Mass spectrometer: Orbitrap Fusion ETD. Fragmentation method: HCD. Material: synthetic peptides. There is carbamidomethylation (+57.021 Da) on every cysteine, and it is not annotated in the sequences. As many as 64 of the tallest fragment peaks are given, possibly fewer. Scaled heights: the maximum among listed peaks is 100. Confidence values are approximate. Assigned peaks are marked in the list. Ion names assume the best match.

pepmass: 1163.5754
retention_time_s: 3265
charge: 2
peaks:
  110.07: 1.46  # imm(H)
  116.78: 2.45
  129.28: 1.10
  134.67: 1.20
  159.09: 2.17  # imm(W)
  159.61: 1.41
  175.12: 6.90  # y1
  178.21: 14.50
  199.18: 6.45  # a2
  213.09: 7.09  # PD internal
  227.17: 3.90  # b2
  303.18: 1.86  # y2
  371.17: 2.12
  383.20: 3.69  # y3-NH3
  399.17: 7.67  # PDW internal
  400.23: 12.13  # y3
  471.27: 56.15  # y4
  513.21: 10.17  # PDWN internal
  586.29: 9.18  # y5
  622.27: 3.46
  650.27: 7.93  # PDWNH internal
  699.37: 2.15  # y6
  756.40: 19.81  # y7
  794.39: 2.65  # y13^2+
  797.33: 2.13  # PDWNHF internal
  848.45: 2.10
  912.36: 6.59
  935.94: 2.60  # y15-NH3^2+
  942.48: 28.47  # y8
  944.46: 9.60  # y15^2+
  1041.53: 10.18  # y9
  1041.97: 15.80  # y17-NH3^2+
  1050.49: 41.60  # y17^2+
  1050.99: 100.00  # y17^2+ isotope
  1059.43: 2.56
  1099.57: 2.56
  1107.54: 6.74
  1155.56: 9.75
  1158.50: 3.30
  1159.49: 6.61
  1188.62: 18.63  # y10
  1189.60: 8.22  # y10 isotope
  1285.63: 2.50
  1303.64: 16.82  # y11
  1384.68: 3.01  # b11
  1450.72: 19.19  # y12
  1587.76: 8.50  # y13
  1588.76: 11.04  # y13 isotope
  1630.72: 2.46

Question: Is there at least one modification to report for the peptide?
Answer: No modifications to list.

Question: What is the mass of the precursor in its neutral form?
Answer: Result 2325.136 Da; calc: (m/z − 1.00728) × 2.

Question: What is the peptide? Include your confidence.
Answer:
1) LLPDWNHFDFVWGLDAPQR (near certain, 99%)

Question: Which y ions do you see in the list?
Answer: y1, y2, y3, y4, y5, y6, y7, y8, y9, y10, y11, y12, y13, y15 and y17.

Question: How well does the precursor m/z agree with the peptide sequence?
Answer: We calculate m/z 1163.5738, so the error is +1.4 ppm.

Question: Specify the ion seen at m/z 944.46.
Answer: Ion y15^2+ is the peak at m/z 944.46: the last 15 residues (WNHFDFVWGLDAPQR), charge 2+.

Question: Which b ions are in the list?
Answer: b2 and b11.